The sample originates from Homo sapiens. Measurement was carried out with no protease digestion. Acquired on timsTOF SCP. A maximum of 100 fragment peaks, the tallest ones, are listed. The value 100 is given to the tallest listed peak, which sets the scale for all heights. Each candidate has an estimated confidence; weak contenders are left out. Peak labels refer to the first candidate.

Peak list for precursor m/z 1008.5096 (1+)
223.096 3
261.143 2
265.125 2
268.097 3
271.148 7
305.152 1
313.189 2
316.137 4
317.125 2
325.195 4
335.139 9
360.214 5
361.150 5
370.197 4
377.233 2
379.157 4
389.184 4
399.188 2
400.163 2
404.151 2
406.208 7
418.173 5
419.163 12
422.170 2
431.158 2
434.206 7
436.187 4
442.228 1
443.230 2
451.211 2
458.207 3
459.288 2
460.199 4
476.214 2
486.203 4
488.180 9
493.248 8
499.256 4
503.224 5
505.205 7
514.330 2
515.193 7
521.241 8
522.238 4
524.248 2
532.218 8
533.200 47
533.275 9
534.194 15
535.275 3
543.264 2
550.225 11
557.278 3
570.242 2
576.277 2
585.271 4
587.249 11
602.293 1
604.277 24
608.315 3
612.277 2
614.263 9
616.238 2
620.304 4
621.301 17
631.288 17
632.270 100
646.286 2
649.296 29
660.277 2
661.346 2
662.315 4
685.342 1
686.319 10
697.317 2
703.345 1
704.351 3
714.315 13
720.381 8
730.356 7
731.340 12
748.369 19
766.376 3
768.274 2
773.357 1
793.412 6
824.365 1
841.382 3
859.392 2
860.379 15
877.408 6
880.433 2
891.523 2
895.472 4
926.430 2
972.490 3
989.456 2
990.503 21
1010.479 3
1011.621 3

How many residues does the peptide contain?
It has 9 residues.

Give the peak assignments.
y2 261.143
y3 360.214
y4 459.288
y7 793.412
y8 880.433
b3 379.157
b4 436.187
b5 550.225
b6 649.296
b7 748.369
b8 877.408
b4-H2O 418.173
b4-NH3 419.163
b5-H2O 532.218
b5-NH3 533.200
b6-H2O 631.288
b6-NH3 632.270
b7-H2O 730.356
b7-NH3 731.340
b8-H2O 859.392
b8-NH3 860.379
a5 522.238
a6 621.301
prec-H2O 990.503
internal NVV 313.189
internal YGN 335.139
internal SYGN 422.170
internal YGNV 434.206
internal NVVE 442.228
b5-NH3 iso1 534.194

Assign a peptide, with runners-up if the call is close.
QSYGNVVEL
Certainty: 0.99